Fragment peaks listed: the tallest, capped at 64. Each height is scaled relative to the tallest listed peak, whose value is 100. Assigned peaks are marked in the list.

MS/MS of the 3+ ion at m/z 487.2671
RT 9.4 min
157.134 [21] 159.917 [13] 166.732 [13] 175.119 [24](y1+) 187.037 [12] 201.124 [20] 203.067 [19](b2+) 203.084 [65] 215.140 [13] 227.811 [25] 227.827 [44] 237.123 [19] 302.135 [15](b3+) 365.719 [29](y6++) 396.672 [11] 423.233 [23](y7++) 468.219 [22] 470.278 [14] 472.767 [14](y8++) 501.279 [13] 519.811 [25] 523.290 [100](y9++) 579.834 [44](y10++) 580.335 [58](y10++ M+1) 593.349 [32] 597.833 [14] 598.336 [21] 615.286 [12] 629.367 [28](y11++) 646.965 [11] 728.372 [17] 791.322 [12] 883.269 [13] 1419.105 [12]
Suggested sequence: SDVLTVDNVSVRR, probability 99%
Formula: C60H106N20O22 | Share of listed intensity explained: 43% | Backbone bonds with an ion: 7 of 12 | Precursor neutral mass: 1458.779 Da | Order taken from the database: S1-D2, N8-R12

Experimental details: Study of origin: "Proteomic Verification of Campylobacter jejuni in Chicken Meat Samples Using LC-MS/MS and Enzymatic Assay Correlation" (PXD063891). Conditions of this sample: material: bacterial colonies isolated from retail chicken meat; medium: selective agar, microaerobic, 37 °C; extract: whole-cell lysate, in-gel trypsin digest. Protein cleavage by trypsin. The mass spectrometer was Orbitrap Exploris 240.